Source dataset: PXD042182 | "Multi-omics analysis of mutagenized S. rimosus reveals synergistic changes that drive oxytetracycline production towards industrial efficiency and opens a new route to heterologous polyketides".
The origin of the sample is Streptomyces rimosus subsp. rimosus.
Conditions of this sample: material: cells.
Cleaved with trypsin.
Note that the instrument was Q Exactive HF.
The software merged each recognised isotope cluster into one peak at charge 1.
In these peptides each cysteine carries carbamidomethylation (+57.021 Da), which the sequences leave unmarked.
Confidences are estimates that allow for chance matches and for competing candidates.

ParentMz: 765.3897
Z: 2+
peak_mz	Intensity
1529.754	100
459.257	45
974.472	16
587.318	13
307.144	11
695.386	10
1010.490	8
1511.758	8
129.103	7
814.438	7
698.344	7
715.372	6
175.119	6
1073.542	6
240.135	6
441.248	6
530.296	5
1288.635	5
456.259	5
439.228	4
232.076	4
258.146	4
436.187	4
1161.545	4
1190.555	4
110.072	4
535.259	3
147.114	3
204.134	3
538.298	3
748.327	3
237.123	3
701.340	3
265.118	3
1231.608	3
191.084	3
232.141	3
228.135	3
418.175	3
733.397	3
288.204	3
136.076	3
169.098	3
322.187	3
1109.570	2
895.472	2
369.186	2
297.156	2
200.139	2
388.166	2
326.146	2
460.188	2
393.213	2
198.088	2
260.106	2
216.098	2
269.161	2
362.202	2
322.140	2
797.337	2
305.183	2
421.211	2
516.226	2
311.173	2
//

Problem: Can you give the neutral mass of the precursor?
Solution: 1528.765 Da, where the mass equals 2 times (m/z − 1.00728).

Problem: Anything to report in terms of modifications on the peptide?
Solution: Modifications to report: none.

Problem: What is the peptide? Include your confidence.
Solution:
1) AGIGGTVCVQGAPGTGK [0.99]

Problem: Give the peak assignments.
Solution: 129.103 [y1-H2O], 147.114 [y1], 198.088 [internal-GGT-H2O], 204.134 [y2], 216.098 [internal-GGT], 228.135 [internal-GIG], 240.135 [internal-GTV-H2O], 258.146 [internal-GTV], 305.183 [y3], 362.202 [y4], 388.166 [internal-CVQ], 418.175 [internal-GTVC], 439.228 [b6-H2O], 441.248 [y5-H2O], 459.257 [y5], 530.296 [y6], 538.298 [b7-H2O], 587.318 [y7], 698.344 [y8-NH3], 715.372 [y8], 814.438 [y9], 974.472 [y10], 1073.542 [y11], 1231.608 [y13], 1288.635 [y14]

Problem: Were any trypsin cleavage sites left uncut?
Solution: Zero missed sites.

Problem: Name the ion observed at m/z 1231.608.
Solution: The ion at m/z 1231.608 is y13, corresponding to the last 13 residues (GTVCVQGAPGTGK), charge 1+.

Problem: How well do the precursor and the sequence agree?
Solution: The error is -1.3 ppm relative to the theoretical m/z of 765.3907.

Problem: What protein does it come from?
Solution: Helicase IV (helD1, A0ABY3Z2D8), residues 195 to 211.